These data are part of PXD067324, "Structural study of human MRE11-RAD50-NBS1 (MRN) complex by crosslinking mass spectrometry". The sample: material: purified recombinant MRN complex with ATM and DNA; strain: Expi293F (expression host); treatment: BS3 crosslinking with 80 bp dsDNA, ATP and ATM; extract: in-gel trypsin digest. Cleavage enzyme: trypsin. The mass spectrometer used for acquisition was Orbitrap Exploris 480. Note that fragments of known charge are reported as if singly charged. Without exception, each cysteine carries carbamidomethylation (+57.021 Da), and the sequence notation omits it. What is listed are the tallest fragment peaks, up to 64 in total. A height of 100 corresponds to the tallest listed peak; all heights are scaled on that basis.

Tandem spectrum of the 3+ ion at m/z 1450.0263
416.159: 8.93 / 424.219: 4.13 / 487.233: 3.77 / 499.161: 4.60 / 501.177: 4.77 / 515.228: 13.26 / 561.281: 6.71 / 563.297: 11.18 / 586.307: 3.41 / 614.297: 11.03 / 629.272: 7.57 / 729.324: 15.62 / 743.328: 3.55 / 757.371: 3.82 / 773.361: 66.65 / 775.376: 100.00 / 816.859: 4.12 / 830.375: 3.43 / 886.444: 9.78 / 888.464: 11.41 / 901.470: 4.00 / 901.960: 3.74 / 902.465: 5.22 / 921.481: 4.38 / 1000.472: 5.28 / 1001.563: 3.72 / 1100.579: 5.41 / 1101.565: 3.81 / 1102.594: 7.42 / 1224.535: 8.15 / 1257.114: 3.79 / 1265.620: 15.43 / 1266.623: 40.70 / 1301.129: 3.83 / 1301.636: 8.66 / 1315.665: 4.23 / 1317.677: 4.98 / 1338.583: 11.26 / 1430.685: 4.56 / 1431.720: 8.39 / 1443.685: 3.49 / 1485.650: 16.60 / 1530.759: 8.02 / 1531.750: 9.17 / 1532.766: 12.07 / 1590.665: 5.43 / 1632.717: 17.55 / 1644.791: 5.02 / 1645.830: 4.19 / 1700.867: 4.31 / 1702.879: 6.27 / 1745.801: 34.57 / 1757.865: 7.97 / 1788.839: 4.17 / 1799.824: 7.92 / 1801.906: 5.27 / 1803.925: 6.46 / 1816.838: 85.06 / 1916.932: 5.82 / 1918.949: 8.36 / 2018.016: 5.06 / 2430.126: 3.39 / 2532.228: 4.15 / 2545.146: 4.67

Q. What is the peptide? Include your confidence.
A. LITEENEEEHNFFLAPGTCVVDTGITNSQTLIPDCQKK (0.99)

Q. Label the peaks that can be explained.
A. 563.297: y4 | 775.376: y6 | 888.464: y7 | 1102.594: y9 | 1317.677: y11 | 1431.720: y12 | 1532.766: y13 | 1702.879: y15 | 1803.925: y16 | 902.465: y16^2 | 1918.949: y17 | 2018.016: y18 | 2532.228: y23 | 1266.623: y23^2 | 586.307: b5 | 1224.535: b10 | 1338.583: b11 | 1485.650: b12 | 743.328: b12^2 | 1632.717: b13 | 816.859: b13^2 | 1745.801: b14 | 1816.838: b15 | 2430.126: b21 | 2545.146: b22 | 757.371: y6-H2O | 1799.824: b15-NH3 | 1788.839: a15 | 416.159: PGTC internal | 501.177: PDCQ internal | 515.228: PGTCV internal | 614.297: PGTCVV internal | 629.272: PDCQK internal

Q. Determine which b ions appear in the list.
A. b5, b10, b11, b12, b13, b14, b15, b21 and b22.